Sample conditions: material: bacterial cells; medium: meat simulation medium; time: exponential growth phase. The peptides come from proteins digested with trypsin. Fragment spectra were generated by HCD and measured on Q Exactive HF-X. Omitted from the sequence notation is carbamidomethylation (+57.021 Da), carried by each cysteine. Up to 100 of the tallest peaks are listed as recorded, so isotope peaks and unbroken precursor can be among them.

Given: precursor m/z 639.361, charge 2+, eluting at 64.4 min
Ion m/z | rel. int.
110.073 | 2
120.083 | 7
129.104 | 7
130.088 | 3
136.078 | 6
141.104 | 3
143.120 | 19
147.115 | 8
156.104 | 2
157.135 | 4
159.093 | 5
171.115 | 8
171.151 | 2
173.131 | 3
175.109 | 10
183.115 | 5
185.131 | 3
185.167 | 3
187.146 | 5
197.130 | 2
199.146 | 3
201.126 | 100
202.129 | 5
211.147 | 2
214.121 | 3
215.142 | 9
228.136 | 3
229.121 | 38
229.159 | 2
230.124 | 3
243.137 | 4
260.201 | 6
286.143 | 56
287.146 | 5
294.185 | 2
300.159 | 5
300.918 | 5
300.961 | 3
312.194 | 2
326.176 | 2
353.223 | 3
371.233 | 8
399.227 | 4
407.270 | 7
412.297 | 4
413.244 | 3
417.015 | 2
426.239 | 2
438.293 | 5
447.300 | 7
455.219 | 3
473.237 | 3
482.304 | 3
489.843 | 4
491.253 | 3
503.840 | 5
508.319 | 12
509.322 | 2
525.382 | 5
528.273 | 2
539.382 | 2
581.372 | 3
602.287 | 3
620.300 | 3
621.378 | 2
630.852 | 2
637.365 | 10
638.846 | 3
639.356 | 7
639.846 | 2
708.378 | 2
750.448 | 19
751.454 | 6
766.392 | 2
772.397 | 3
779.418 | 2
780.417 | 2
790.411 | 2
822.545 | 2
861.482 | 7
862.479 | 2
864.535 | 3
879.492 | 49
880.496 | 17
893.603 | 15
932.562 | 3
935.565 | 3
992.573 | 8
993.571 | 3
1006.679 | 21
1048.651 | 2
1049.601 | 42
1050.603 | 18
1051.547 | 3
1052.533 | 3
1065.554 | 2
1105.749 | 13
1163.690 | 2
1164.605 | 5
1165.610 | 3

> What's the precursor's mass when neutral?
It is 1276.707 Da, since (m/z − 1.00728) × 2 gives that value.

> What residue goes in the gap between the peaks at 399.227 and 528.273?
Subtraction gives 129.046, which matches the residue mass of glutamate (E) (129.043).

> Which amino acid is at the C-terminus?
K, lysine.

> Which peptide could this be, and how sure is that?
DLGIELETFLK
How sure: 0.99

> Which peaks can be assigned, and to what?
120.083 immonium F, 129.104 y1-18, 130.088 y1-17, 143.120 internal LG-28, 147.115 y1, 171.115 internal LG, 201.126 a2, 202.129 a2 isotope, 215.142 internal IE-28, 229.121 b2, 230.124 b2 isotope, 243.137 internal IE, 260.201 y2, 286.143 b3, 287.146 b3 isotope, 300.159 internal GIE, 371.233 a4, 399.227 b4, 407.270 y3, 413.244 internal LGIE, 491.253 internal LETF, 508.319 y4, 509.322 y4 isotope, 528.273 b5, 630.852 precursor-17^2, 637.365 y5, 750.448 y6, 751.454 y6 isotope, 861.482 y7-18, 862.479 y7-18 isotope, 879.492 y7, 880.496 y7 isotope, 992.573 y8, 993.571 y8 isotope, 1049.601 y9, 1050.603 y9 isotope

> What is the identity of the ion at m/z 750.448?
The peak at m/z 750.448 comes from y6, that is, the last 6 residues (LETFLK), charge 1+.

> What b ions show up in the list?
b2, b3, b4 and b5.

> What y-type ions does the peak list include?
y1, y2, y3, y4, y5, y6, y7, y8 and y9.

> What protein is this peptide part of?
Phage tail family protein (RAK27_06030, A0AAW9K114, Carnobacterium maltaromaticum), residues 180 to 190.